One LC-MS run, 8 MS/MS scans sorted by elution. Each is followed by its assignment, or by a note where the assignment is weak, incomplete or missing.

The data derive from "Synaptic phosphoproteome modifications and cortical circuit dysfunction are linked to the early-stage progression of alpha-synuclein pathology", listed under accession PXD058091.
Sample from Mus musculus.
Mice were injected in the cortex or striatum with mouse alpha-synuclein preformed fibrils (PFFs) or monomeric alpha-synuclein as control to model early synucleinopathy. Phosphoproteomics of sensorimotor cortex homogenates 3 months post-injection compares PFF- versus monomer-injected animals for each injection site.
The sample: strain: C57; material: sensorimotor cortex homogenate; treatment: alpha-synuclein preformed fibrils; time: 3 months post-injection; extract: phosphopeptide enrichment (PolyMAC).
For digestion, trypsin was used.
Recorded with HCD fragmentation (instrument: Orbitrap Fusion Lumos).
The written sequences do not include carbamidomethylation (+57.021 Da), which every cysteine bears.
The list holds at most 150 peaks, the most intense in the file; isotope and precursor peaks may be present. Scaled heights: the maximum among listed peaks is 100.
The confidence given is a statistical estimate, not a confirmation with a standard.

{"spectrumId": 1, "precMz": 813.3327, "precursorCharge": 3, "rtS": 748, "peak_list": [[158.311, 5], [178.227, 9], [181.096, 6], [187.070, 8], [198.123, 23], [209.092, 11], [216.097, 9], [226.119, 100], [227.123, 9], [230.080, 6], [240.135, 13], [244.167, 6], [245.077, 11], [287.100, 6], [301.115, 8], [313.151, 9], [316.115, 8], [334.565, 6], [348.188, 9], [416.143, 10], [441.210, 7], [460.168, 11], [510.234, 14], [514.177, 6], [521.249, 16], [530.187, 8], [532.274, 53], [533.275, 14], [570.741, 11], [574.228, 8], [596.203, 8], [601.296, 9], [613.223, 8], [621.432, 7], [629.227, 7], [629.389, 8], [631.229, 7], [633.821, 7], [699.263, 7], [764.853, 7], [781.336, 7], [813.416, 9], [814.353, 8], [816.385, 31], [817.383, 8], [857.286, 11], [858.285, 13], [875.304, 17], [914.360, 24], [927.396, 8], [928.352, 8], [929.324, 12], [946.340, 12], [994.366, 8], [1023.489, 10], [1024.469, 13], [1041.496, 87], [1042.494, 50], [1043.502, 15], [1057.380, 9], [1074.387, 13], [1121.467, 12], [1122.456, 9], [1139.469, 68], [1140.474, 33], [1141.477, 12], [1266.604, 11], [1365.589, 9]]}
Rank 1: DGGGENTDEAQPQPQSQS(ph)PSSNK, high, 98%
Calculated monoisotopic mass: 2436.9667 Da
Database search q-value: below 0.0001
Species: Mus musculus
Peaks accounted for: 187.070 = internal-GE, 198.123 = internal-QP-CO, 216.097 = internal-NT, 226.119 = internal-QP, 227.123 = internal-QP M+1, 230.080 = b3, 245.077 = internal-DE, 287.100 = b4, 301.115 = internal-GEN, 313.151 = internal-PQS, 316.115 = internal-DEA, 348.188 = y3, 416.143 = b5, 441.210 = internal-QPQS, 460.168 = internal-ENTD, 521.249 = y10-H3PO4^2, 530.187 = b6, 532.274 = y5, 533.275 = y5 M+1, 601.296 = y6-H3PO4, 613.223 = b7-H2O, 631.229 = b7, 699.263 = y6, 816.385 = y8-H3PO4, 817.383 = y8-H3PO4 M+1, 857.286 = b9-H2O, 858.285 = b9-NH3, 875.304 = b9, 914.360 = y8, 929.324 = b10-NH3, 946.340 = b10, 1041.496 = y10-H3PO4, 1042.494 = y10-H3PO4 M+1, 1043.502 = y10-H3PO4 M+2, 1057.380 = b11-NH3, 1074.387 = b11, 1121.467 = y10-H2O, 1122.456 = y10-NH3, 1139.469 = y10, 1140.474 = y10 M+1, 1141.477 = y10 M+2, 1266.604 = y12-H3PO4

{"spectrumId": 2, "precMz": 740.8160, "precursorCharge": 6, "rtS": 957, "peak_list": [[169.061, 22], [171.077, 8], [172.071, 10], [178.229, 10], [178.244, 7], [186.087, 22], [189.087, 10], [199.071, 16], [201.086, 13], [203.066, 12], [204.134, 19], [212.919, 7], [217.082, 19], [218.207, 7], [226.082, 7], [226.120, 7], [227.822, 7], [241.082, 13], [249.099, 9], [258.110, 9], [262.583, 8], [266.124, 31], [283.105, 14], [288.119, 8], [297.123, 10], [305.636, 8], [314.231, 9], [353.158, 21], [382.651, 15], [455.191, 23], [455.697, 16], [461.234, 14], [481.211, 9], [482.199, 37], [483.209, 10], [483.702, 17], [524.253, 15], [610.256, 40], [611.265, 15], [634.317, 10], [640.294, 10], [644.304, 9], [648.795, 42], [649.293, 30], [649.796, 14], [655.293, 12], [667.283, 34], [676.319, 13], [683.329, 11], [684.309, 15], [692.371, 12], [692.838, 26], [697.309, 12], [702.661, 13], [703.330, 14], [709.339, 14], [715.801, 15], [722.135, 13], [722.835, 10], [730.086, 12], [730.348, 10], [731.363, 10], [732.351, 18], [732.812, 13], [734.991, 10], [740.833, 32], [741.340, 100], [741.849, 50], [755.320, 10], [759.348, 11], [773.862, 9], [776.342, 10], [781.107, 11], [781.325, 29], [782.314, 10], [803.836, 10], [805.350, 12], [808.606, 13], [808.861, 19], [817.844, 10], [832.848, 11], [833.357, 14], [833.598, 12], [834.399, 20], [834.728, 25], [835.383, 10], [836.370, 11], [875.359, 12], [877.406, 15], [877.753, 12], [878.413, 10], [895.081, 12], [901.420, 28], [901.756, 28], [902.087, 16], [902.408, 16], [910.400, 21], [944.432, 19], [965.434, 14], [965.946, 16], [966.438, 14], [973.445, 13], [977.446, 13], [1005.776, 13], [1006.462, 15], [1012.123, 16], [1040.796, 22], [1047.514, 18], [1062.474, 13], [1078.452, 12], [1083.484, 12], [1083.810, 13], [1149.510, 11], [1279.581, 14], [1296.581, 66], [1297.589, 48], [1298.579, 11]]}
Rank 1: HQSEQGNQGQES(ph)DSEAEGEDKAAGSKEHIPHTEQQDQEGK, low, 45%; or HQSEQGNQGQESDS(ph)EAEGEDKAAGSKEHIPHTEQQDQEGK, very low, 30%; or HQSEQGNQGQESDSEAEGEDKAAGS(ph)KEHIPHTEQQDQEGK, very low, 15%
These differ only in where the modification sits.
Species: Mus musculus
Peaks accounted for (first sequence): 204.134 = y2, 249.099 = b2-NH3, 258.110 = internal-AEG, 266.124 = b2, 288.119 = internal-SEA, 297.123 = b5-NH3^2, 305.636 = b5^2, 353.158 = b3, 382.651 = b7-NH3^2, 455.191 = b8^2, 455.697 = b8^2 M+1, 461.234 = y4, 481.211 = y8^2, 482.199 = b4, 483.702 = b9^2, 610.256 = b5, 611.265 = b5 M+1, 640.294 = y11-NH3^2, 648.795 = y11^2, 649.293 = y11^2 M+1, 649.796 = y11^2 M+2, 667.283 = b6, 773.862 = y13^2, 781.325 = b7, 1062.474 = y9, 1296.581 = y11, 1297.589 = y11 M+1

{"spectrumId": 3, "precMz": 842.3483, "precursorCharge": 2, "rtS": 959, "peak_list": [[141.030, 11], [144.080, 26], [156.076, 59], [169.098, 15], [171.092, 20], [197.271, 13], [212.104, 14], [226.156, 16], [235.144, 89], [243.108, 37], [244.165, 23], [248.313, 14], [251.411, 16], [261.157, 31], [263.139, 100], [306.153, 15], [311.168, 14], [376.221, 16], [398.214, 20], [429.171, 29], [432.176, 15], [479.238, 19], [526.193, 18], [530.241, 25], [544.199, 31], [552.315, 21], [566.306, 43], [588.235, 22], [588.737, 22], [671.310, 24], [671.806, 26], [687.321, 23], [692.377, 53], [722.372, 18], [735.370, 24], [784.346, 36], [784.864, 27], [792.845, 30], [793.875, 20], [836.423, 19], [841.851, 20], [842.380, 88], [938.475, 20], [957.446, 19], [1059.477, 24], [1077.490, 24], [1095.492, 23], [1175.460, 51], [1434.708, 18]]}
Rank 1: VYISS(ph)PHSS(ph)PAHNK, low, 45%; or VYIS(ph)SPHSS(ph)PAHNK, very low, 15%; or VYIS(ph)S(ph)PHSSPAHNK, very low, 10%; or VYISSPHS(ph)S(ph)PAHNK, very low, 10%
These differ only in where the modification sits.
Peaks accounted for (first sequence): 235.144 = a2, 261.157 = y2, 263.139 = b2, 306.153 = internal-PAH, 376.221 = b3, 398.214 = y3, 566.306 = y5, 722.372 = y7-H3PO4

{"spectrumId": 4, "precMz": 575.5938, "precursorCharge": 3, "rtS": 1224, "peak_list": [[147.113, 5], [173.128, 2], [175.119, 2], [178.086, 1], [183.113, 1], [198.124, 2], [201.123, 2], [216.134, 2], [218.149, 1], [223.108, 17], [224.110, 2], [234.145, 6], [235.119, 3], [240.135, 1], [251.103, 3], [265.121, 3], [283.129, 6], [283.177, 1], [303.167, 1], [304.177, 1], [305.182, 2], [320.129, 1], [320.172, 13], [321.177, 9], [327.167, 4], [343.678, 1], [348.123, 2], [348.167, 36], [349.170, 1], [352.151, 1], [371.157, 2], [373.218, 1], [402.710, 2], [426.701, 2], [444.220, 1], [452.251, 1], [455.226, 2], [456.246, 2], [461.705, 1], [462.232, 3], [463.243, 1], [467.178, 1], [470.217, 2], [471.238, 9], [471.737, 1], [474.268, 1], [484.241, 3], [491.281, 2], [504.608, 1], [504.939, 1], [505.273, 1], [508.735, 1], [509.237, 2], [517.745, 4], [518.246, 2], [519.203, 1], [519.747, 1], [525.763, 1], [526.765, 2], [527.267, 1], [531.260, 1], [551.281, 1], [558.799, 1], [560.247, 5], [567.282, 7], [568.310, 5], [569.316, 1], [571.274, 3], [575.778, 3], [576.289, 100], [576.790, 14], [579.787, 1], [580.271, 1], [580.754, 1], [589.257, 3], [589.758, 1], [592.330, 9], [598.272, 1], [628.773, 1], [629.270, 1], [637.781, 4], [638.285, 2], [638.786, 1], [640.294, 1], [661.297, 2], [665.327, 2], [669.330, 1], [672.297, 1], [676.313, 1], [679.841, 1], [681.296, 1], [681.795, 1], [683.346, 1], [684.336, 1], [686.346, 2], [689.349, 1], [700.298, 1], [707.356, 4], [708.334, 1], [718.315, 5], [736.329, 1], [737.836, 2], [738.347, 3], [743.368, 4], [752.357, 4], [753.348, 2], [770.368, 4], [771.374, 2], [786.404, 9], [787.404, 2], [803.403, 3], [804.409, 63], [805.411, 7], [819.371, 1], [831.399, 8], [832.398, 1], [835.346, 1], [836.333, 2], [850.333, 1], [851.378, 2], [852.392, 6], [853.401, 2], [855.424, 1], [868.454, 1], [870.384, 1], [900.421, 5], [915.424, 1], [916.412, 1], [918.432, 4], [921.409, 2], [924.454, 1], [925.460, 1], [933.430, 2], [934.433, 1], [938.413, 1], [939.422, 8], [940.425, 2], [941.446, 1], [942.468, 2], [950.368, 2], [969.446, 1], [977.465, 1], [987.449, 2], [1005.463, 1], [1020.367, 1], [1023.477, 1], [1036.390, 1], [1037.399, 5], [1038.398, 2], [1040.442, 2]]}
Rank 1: SYISPHSS(ph)PSQTPTR, medium, 75%; or SYISPHS(ph)SPSQTPTR, very low, 10%
These differ only in where the modification sits.
Species: Mus musculus
Peaks accounted for (first sequence): 175.119 = y1, 223.108 = a2, 224.110 = a2 M+1, 251.103 = b2, 373.218 = y3, 474.268 = y4, 589.257 = y10^2, 589.758 = y10^2 M+1, 628.773 = y11-H2O^2, 629.270 = y11-H2O^2 M+1, 637.781 = y11^2, 638.285 = y11^2 M+1, 638.786 = y11^2 M+2, 672.297 = y12-H2O^2, 676.313 = b13-H3PO4^2, 681.296 = y12^2, 681.795 = y12^2 M+1, 689.349 = y6, 737.836 = y13^2, 786.404 = y7, 787.404 = y7 M+1, 819.371 = y14^2, 855.424 = y8-H3PO4, 942.468 = y9-H3PO4, 1040.442 = y9

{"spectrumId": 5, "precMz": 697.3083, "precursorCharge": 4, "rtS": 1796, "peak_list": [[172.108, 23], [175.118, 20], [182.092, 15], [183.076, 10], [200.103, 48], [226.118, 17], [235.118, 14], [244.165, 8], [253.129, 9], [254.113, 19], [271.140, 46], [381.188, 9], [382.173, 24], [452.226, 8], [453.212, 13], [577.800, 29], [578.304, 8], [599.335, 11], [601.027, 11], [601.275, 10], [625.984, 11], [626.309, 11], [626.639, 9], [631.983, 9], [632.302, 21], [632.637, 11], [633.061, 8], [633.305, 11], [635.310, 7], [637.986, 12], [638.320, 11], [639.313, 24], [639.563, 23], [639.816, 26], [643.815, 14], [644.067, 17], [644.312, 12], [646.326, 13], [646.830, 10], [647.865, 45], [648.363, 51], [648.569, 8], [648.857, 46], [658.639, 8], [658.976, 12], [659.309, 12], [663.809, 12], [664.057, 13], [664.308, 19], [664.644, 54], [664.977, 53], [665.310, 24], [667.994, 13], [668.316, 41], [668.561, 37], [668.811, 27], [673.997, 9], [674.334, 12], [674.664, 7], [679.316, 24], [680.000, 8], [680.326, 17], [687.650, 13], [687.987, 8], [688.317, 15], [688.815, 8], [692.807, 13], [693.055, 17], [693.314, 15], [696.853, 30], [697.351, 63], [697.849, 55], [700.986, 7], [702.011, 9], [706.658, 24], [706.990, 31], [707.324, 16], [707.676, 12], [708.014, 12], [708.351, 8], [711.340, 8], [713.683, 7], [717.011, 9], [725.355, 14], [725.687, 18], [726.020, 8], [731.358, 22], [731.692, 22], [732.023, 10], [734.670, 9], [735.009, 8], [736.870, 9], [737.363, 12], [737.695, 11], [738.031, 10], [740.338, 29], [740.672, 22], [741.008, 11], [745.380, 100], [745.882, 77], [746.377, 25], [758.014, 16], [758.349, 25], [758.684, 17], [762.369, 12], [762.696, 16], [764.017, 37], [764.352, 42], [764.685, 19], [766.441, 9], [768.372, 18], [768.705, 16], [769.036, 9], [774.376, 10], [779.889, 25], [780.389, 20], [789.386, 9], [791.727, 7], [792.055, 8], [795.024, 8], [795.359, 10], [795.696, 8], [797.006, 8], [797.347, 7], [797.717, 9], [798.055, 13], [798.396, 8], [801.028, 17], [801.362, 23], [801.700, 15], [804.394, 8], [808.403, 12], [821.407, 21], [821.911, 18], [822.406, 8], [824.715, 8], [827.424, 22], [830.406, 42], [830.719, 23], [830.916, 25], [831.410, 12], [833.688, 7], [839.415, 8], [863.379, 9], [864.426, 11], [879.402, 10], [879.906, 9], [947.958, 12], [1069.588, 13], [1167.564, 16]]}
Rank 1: QAAQATGS(ph)PHTS(ph)PTHGGGRPMPMPVR, fairly high, 85%; or QAAQAT(ph)GSPHTS(ph)PTHGGGRPMPMPVR, very low, 15%
These differ only in where the modification sits.
Calculated monoisotopic mass: 2785.1979 Da
Peaks accounted for (first sequence): 172.108 = a2, 175.118 = y1, 182.092 = b2-H2O, 183.076 = b2-NH3, 200.103 = b2, 253.129 = b3-H2O, 254.113 = b3-NH3, 271.140 = b3, 381.188 = b4-H2O, 382.173 = b4-NH3, 452.226 = b5-H2O, 453.212 = b5-NH3, 577.800 = y11^2, 578.304 = y11^2 M+1, 599.335 = y5, 646.326 = y12^2, 646.830 = y12^2 M+1, 664.644 = y18^3, 664.977 = y18^3 M+1, 665.310 = y18^3 M+2, 692.807 = precursor-H2O^4, 693.055 = precursor-NH3^4, 736.870 = y14-NH3^2, 745.380 = y14^2, 745.882 = y14^2 M+1, 746.377 = y14^2 M+2, 779.889 = y15-H3PO4^2, 780.389 = y15-H3PO4^2 M+1, 827.424 = y7, 830.406 = y16-H3PO4^2, 879.402 = y16^2, 879.906 = y16^2 M+1

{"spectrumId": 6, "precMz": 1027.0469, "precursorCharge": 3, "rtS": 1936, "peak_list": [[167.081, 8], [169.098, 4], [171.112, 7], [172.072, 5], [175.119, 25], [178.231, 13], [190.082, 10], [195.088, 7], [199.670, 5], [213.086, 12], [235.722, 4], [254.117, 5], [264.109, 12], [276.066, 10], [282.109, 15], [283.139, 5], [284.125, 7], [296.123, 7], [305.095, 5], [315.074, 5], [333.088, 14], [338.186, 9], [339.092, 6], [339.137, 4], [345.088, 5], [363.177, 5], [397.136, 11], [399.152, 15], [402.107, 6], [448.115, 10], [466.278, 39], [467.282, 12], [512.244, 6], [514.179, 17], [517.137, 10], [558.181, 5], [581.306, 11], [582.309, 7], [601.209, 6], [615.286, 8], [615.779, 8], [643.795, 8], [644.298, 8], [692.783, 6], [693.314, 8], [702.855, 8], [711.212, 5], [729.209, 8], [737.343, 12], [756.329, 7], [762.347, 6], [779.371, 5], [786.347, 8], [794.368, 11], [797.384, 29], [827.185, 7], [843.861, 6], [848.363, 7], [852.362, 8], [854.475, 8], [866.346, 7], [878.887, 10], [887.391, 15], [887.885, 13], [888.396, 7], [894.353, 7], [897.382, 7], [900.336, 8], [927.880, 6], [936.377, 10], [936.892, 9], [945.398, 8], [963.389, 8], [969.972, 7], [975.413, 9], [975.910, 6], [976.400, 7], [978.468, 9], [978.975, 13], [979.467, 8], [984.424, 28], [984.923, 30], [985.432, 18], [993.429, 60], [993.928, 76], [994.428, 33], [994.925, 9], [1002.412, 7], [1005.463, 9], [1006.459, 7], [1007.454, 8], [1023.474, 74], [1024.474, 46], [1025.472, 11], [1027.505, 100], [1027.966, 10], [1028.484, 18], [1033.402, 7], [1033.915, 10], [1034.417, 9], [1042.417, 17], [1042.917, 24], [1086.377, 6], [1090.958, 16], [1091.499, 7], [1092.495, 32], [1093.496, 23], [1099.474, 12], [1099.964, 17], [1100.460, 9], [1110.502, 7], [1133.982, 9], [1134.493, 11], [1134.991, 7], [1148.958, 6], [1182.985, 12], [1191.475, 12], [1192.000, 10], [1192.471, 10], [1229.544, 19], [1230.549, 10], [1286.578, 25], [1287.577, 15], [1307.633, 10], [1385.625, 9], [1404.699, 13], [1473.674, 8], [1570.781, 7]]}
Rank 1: GLNGCDS(ph)PDPDADDSVGHS(ph)PESEDKYR, high, 99%
Calculated monoisotopic mass: 3078.1223 Da
Species: Mus musculus
Peaks accounted for: 171.112 = b2, 172.072 = internal-NG, 175.119 = y1, 195.088 = internal-GH, 213.086 = internal-PD, 276.066 = internal-CD, 284.125 = internal-PDA, 333.088 = internal-GCD, 338.186 = y2, 399.152 = internal-DPDA, 466.278 = y3, 467.282 = y3 M+1, 512.244 = y8^2, 514.179 = internal-PDADD, 581.306 = y4, 582.309 = y4 M+1, 601.209 = internal-PDADDS, 615.286 = y10-H3PO4^2, 643.795 = y11-H3PO4^2, 644.298 = y11-H3PO4^2 M+1, 692.783 = y11^2, 693.314 = y5-NH3, 779.371 = y6-H2O, 794.368 = y14-H3PO4^2, 797.384 = y6, 887.391 = y16-H3PO4^2, 887.885 = y16-H3PO4^2 M+1, 936.377 = y16^2, 993.429 = y18-H3PO4^2, 993.928 = y18-H3PO4^2 M+1, 994.428 = y18-H3PO4^2 M+2, 994.925 = y18-H3PO4^2 M+3, 1005.463 = y8-H2O, 1006.459 = y8-H2O M+1, 1007.454 = y8-H2O M+2, 1023.474 = y8, 1024.474 = y8 M+1, 1025.472 = y8 M+2, 1033.402 = y18-H2O^2, 1033.915 = y18-NH3^2, 1034.417 = y18-NH3^2 M+1, 1042.417 = y18^2, 1042.917 = y18^2 M+1, 1092.495 = y9-H3PO4, 1093.496 = y9-H3PO4 M+1, 1099.474 = y20-H3PO4^2, 1182.985 = y21-H3PO4^2, 1229.544 = y10-H3PO4, 1230.549 = y10-H3PO4 M+1, 1286.578 = y11-H3PO4, 1287.577 = y11-H3PO4 M+1, 1385.625 = y12-H3PO4

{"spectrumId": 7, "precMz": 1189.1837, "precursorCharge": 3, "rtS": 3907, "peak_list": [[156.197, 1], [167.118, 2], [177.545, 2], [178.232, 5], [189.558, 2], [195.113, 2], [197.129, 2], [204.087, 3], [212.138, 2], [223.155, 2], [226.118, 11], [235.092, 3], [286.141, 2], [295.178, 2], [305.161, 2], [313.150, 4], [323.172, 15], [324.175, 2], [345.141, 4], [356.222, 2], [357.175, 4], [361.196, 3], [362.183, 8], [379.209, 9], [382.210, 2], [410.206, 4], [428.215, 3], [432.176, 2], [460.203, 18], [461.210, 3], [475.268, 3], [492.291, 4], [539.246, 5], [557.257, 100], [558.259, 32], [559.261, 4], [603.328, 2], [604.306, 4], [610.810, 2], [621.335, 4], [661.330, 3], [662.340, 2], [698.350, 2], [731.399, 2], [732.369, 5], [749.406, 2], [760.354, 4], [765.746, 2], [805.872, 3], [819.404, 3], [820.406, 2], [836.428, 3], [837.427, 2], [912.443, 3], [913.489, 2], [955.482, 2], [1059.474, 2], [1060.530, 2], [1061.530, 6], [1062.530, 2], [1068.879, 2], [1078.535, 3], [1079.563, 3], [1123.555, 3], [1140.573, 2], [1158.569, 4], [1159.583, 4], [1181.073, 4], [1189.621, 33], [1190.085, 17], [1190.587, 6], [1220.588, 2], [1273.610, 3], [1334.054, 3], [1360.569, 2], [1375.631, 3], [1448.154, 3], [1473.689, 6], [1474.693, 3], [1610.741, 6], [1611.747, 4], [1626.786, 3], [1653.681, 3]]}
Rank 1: QLHIEGASLELSDDDTESKTS(ph)DVNDTQPPQSE, very low, 20%; or QLHIEGASLELSDDDTES(ph)KTSDVNDTQPPQSE, very low, 20%; or QLHIEGASLELS(ph)DDDTESKTSDVNDTQPPQSE, very low, 15%; or QLHIEGASLELSDDDTESKT(ph)SDVNDTQPPQSE, very low, 10%
These differ only in where the modification sits.
Peaks accounted for (first sequence): 167.118 = internal-PP-CO, 195.113 = internal-PP, 226.118 = internal-QP, 235.092 = y2, 313.150 = internal-PQS, 323.172 = internal-QPP, 324.175 = internal-QPP M+1, 345.141 = y3-H2O, 361.196 = b3-H2O, 362.183 = b3-NH3, 379.209 = b3, 410.206 = b8-NH3^2, 460.203 = y4, 461.210 = y4 M+1, 475.268 = b4-NH3, 492.291 = b4, 539.246 = y5-H2O, 557.257 = y5, 558.259 = y5 M+1, 559.261 = y5 M+2, 603.328 = b5-H2O, 604.306 = b5-NH3, 621.335 = b5, 661.330 = b6-NH3, 732.369 = b7-NH3, 749.406 = b7, 819.404 = b8-NH3, 820.406 = b8-NH3 M+1, 836.428 = b8, 837.427 = b8 M+1, 1060.530 = b10-H2O, 1061.530 = b10-NH3, 1062.530 = b10-NH3 M+1, 1078.535 = b10, 1653.681 = y30-H2O^2

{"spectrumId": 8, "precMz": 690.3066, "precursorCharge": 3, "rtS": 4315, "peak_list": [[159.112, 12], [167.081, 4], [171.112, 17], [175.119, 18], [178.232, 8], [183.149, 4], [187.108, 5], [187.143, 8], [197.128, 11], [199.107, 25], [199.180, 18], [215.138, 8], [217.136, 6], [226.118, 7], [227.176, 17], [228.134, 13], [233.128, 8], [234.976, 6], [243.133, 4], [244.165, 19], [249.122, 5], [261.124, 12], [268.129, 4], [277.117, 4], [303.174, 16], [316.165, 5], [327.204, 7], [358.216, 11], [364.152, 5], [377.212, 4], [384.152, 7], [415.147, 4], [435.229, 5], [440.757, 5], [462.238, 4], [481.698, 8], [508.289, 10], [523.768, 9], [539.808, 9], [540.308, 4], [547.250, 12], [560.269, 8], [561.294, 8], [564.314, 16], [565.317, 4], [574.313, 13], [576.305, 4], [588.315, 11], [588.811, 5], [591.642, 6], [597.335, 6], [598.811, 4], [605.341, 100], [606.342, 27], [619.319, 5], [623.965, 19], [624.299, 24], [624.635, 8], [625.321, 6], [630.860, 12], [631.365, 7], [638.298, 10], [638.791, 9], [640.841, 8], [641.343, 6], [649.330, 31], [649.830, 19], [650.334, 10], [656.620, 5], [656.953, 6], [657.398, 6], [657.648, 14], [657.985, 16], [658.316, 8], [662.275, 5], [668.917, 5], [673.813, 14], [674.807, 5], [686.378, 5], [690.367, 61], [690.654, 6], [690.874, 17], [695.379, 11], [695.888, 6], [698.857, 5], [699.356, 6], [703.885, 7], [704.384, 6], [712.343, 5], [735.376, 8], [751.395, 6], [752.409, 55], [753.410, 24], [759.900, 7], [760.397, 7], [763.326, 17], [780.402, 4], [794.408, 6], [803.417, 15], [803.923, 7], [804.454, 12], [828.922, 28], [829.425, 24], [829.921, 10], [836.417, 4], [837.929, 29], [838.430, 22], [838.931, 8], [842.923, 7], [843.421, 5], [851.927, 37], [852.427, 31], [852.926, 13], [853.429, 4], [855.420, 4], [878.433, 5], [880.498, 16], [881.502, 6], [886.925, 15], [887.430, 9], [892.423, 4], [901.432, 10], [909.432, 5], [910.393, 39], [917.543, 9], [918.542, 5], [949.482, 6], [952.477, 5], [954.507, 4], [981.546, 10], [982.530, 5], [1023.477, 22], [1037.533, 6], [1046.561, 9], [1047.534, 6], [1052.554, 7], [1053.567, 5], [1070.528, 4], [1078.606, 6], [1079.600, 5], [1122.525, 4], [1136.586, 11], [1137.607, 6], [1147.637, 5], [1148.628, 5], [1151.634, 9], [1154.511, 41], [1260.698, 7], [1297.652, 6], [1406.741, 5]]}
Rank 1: TPS(ph)SEEIS(ph)PTKFPGLYR, fairly high, 90%; or TPSS(ph)EEIS(ph)PTKFPGLYR, very low, 5%
These differ only in where the modification sits.
Calculated monoisotopic mass: 2067.8956 Da
Species: Mus musculus
Peaks accounted for (first sequence): 171.112 = a2, 175.119 = y1, 199.107 = b2, 268.129 = b3-H3PO4, 303.174 = y5^2, 327.204 = internal-PTK, 440.757 = y7^2, 508.289 = y4, 539.808 = y9^2, 540.308 = y9^2 M+1, 574.313 = y10-H3PO4^2, 588.315 = y5-NH3, 605.341 = y5, 606.342 = y5 M+1, 630.860 = y11-H3PO4^2, 631.365 = y11-H3PO4^2 M+1, 656.620 = y16^3, 656.953 = y16^3 M+1, 657.648 = precursor-H3PO4^3, 657.985 = precursor-H3PO4^3 M+1, 658.316 = precursor-H3PO4^3 M+2, 695.379 = y12-H3PO4^2, 735.376 = y6-NH3, 752.409 = y6, 753.410 = y6 M+1, 759.900 = y13-H3PO4^2, 760.397 = y13-H3PO4^2 M+1, 803.417 = y14-H3PO4^2, 803.923 = y14-H3PO4^2 M+1, 880.498 = y7, 881.502 = y7 M+1, 886.925 = y15-H3PO4^2, 887.430 = y15-H3PO4^2 M+1, 981.546 = y8, 1078.606 = y9, 1079.600 = y9 M+1, 1147.637 = y10-H3PO4